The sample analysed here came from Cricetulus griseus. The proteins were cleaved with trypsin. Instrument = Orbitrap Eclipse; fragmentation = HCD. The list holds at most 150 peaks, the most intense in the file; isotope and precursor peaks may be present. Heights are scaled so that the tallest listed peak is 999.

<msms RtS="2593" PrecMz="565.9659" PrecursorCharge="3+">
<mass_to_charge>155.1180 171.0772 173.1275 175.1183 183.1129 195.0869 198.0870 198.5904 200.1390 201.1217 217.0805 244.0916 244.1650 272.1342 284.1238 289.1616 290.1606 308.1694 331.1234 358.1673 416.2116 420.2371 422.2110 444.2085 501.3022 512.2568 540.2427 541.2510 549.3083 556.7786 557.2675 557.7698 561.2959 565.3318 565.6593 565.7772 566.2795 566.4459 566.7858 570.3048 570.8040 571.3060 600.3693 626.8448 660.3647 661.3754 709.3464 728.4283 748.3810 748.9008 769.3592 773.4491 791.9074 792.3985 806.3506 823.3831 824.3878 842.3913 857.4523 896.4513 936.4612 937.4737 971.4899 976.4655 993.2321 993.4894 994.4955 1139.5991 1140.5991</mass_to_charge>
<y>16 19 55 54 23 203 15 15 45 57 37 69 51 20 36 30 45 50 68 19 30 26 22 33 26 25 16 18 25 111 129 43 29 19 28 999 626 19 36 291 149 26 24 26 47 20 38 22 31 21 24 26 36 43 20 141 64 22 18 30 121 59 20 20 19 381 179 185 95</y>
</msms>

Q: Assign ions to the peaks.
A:
- 244.17: y2
- 501.30: y4
- 600.37: y5
- 728.43: y6
- 1139.60: y10
- 570.30: y10²⁺
- 626.84: y11²⁺
- 748.38: y13²⁺
- 791.91: y14²⁺
- 201.12: b2
- 444.21: b4
- 420.24: y7-NH3²⁺
- 561.30: y10-H2O²⁺
- 183.11: b2-H2O
- 823.38: b8-NH3
- 173.13: a2
- 416.21: a4
- 284.12: int. PAD
- 331.12: int. SEN
- 540.24: int. PADQQ
- 570.80: y10²⁺ iso1
- 571.31: y10²⁺ iso2
- 824.39: b8-NH3 iso1
- 1140.60: y10 iso1

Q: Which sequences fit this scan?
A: LSENIPADQQVEKPK
Chance of being right: 99%
Apparently also in the isolation window: HGINC(cam)FINR (2+, m/z 565.78): y1 175.12, b2 195.09, y2 289.16, b3 308.17, b4 422.21, y5 709.35, b7 842.39, y8 993.49